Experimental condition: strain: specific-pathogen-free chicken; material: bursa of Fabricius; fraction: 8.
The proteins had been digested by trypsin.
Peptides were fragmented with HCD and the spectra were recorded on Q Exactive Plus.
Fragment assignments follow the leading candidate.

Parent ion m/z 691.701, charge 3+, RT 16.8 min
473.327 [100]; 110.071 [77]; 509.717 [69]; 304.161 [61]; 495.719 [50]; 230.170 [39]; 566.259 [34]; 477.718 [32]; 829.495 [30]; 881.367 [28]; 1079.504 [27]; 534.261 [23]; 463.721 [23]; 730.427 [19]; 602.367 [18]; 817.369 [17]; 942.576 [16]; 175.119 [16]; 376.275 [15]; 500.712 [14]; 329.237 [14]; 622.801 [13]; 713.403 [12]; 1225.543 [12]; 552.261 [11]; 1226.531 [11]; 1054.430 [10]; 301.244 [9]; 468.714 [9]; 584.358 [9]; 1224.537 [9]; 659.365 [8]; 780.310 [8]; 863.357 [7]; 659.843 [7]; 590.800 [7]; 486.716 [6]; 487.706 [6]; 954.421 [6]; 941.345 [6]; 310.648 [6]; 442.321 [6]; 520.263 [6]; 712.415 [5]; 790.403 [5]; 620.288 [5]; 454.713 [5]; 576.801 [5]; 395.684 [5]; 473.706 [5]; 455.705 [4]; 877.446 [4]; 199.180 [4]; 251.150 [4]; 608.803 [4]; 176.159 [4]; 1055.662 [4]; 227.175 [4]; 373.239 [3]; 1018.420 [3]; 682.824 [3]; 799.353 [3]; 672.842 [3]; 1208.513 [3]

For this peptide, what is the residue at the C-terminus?
Lysine [K].

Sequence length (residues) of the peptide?
13 residues long.

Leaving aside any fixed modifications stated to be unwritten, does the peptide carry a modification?
Yes. To be listed: a TMT 6/10/11-plex tag on the N-terminus, oxidation on M1, carbamidomethylation on C4 and a TMT 6/10/11-plex tag on K13.

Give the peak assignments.
110.071  imm(H)
199.180  int(LI-CO)
227.175  int(LI)
230.170  intact tag
251.150  int(HL)
376.275  y1
473.327  y2
500.712  b6-H2O²⁺
509.717  b6²⁺
566.259  b7²⁺
584.358  y3-H2O
602.367  y3
620.288  b3
622.801  b8²⁺
712.415  y4-H2O
713.403  y4-NH3
730.427  y4
780.310  b4
817.369  b5-CH4SO
829.495  y5
863.357  b5-H2O
881.367  b5
942.576  y6
954.421  b6-CH4SO
1018.420  b6
1055.662  y7

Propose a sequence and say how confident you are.
[TMT6plex]-M[Oxidation]NEC[Carbamidomethyl]THLIVQEPK[TMT6plex]
Assignment confidence: confident

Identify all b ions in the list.
b3, b4, b5, b6, b7 and b8.

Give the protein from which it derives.
DNA topoisomerase II binding protein 1 (TOPBP1, A0A1D5P3M9), residues 233 to 245.

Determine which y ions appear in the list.
y1, y2, y3, y4, y5, y6 and y7.